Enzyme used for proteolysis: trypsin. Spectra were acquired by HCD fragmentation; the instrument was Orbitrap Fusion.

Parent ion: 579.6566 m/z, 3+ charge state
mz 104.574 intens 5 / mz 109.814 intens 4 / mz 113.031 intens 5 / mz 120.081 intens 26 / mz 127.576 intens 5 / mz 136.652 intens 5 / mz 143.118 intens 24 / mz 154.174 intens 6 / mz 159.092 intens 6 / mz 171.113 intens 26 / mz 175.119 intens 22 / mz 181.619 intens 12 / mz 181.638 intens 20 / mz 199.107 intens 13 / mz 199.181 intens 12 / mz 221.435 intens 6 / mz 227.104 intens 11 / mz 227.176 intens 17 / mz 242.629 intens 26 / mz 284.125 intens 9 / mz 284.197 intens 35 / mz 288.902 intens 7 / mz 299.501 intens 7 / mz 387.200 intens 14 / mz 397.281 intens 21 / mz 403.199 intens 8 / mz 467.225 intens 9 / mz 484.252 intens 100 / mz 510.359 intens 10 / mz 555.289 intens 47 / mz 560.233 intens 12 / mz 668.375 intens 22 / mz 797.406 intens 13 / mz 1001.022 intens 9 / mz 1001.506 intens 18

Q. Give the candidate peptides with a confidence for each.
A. AVLILPEGFELAPPDR 99%

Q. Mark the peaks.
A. 120.081 Imm-F, 143.118 a2+, 171.113 b2+, 175.119 y1+, 199.107 int. PE-CO, 199.181 int. LI-CO, 227.104 int. PE, 227.176 int. LI, 242.629 y4++, 284.125 int. PEG, 284.197 b3+, 387.200 y3+, 397.281 b4+, 467.225 y4-NH3+, 484.252 y4+, 555.289 y5+, 560.233 int. PEGFE, 668.375 y6+, 1001.506 y9+

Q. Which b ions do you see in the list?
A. b2, b3 and b4.

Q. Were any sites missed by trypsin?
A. No site was missed.